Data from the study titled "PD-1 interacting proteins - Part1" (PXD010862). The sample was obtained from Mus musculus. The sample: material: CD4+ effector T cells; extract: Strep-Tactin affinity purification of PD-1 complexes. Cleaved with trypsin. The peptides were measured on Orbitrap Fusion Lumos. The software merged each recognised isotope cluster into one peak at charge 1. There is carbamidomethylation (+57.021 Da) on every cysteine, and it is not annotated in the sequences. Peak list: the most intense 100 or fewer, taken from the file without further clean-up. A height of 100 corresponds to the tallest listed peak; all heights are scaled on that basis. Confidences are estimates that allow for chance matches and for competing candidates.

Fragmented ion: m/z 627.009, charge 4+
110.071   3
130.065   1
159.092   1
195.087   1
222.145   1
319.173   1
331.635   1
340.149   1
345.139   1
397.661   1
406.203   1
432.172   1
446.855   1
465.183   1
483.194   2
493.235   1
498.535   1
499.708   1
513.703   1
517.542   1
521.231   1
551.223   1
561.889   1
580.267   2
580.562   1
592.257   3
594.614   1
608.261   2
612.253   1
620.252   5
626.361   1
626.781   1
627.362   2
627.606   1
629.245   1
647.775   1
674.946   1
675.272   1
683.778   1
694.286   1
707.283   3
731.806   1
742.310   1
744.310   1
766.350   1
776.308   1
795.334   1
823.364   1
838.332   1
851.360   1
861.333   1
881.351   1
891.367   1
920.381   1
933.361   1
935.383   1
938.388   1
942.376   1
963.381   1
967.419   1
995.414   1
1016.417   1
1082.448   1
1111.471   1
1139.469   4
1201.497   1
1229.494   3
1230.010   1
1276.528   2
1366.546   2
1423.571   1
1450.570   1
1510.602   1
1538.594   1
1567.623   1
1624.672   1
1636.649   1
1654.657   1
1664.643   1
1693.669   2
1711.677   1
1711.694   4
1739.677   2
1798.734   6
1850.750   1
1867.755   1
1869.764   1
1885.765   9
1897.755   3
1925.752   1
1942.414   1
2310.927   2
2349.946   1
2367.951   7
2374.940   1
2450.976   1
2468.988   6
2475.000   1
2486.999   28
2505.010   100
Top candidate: HGSGSGHSSSYGQHGSGS(fo)GWSSSSGR (prob. 0.55) / HGSGSGHSSSYGQHGSGSGWS(fo)SSSGR (prob. 0.30)
Source protein: Hornerin (HRNR, Q86YZ3)
Fragment annotation for the leading candidate: 2505.01 [precursor], 1885.77 [y19], 2367.95 [y25], 1798.73 [y18], 620.25 [b7], 1711.69 [y17], 1139.47 [y12], 1897.76 [a20], 110.07 [imm H], 1229.49 [b13], 592.26 [a7], 707.28 [b8], 580.27 [y6], 1276.53 [y13], 2310.93 [y24], 483.19 [b6], 1366.55 [b14], 1739.68 [b19], 1423.57 [b15], 493.24 [y5], 1082.45 [y11], 995.41 [y10], 1510.60 [b16], 2349.95 [y25-H2O], 1925.75 [b20], 776.31 [b9-H2O], 1624.67 [y16], 159.09 [imm W], 397.66 [b9²⁺], 1867.76 [y19-H2O], 881.35 [b10], 406.20 [y4], 580.56 [b19³⁺], 963.38 [b20²⁺], 1711.68 [a19], 432.17 [b10-H2O²⁺], 1567.62 [b17], 195.09 [b2], 938.39 [y9], 465.18 [b6-H2O], 861.33 [b19-H2O²⁺], 674.95 [y20³⁺], 1664.64 [b18-H2O], 683.78 [b14²⁺], 823.36 [y8], 1201.50 [a13], 513.70 [b11-H2O²⁺], 766.35 [y7], 694.29 [y14-NH3²⁺], 345.14 [b8-H2O²⁺], 319.17 [y3], 920.38 [y9-H2O], 551.22 [b12²⁺]